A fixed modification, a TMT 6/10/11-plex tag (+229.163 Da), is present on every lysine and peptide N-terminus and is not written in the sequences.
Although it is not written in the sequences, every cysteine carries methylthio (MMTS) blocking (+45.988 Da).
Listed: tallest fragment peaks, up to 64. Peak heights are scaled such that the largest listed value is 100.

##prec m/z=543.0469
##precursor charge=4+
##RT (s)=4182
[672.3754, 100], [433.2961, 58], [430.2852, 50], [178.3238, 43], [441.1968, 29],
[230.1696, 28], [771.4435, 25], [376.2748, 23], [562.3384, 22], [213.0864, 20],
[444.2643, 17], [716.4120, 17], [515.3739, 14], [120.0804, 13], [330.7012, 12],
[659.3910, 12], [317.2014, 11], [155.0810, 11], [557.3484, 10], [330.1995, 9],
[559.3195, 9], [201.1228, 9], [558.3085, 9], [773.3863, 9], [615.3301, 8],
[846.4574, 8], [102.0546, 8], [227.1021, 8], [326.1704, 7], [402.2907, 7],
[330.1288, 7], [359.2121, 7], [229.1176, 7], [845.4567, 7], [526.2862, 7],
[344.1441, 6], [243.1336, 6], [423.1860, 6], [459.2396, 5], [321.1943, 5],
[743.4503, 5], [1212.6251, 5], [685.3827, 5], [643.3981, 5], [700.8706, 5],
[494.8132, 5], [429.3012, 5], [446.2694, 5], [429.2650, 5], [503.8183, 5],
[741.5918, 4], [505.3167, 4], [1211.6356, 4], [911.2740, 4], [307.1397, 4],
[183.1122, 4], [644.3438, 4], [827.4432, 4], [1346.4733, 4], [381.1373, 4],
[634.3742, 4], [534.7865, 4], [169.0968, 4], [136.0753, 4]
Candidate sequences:
1. VDIDVPDLDIEGPEGK, probability 0.99
PTMs: only the fixed ones; Elemental formula: C90[13C]8H159N19[15N]2O33; Precursor error: -1.5 ppm; Matched intensity: 59%; Backbone bonds with an ion: 11 of 15; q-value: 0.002; Source protein: AHNAK nucleoprotein (Ahnak, E9Q616); Protein positions: 1860-1875; Residues the ladder does not order: V1-D2, P6-D9
Annotated peaks:
- y1, 376.2748
- y2, 433.2961
- y3, 562.3384
- y4, 659.3910
- y4²⁺, 330.1995
- y5, 716.4120
- y6, 845.4567
- b2, 444.2643
- b3, 557.3484
- b4, 672.3754
- b5, 771.4435
- b9, 1211.6356
- y4-H2O²⁺, 321.1943
- y6-H2O, 827.4432
- a5, 743.4503
- internal-GP, 155.0810
- internal-DI-CO, 201.1228
- internal-PD, 213.0864
- internal-PE, 227.1021
- internal-DI, 229.1176
- internal-IE, 243.1336
- internal-PDL, 326.1704
- internal-DID, 344.1441
- internal-PDLD, 441.1968
- imm(E), 102.0546
- cleaved tag, 230.1696

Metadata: Sample organism: Mus musculus. Recorded for this sample: strain: C57BL/6J; material: quadriceps muscle; extract: TiO2 phosphopeptide enrichment (acetyl-lysine flow-through); sex: female; mixed groups: young, aged, aged + Corylin, pooled reference. Peptides were produced with trypsin as the protease. The experiment used Orbitrap Fusion Lumos as its mass spectrometer.